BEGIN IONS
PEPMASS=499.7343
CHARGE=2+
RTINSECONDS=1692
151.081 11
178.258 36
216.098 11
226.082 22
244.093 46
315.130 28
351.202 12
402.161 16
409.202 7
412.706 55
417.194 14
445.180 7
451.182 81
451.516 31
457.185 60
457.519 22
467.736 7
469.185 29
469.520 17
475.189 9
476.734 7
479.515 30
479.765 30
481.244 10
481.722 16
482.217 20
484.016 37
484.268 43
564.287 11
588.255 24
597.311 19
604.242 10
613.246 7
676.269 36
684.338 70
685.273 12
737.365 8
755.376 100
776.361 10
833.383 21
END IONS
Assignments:
- 351.20: y3 +KGF
- 597.31: y5 +VM(+15.99)
- 684.34: y6 +S
- 755.38: y7 +A
- 244.09: b2 +NE
- 315.13: b3 +A
- 402.16: b4 +S
- 776.36: b7 +VM(+15.99)K
- 833.38: b8 +G
- 417.19: b8++
- 737.37: y7-H2O
- 226.08: b2-H2O
- 216.10: a2
- 467.74: prec-CH4SO++
Top hit: NEASVM(+15.99)KGF
Confidence: very strong, 99%
Modifications: oxidation on M6
Intensity explained: 37%
Cleavages seen: 6 of 8
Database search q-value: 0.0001
Protein: Insulin receptor (INSR, P06213)
Position in protein: 1073-1081
Species: Homo sapiens
Order taken from the database: N1-E2, V5-M6

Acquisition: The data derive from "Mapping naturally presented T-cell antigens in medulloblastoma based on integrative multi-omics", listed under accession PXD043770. Species sampled: Homo sapiens. Conditions of this sample: material: brain tumor tissue; clinical group: medulloblastoma; extract: HLA class I immunoprecipitation (W6/32). Keep in mind that nobody digested this sample with a protease before measuring it. Run on Orbitrap Fusion Lumos, fragmented with CID.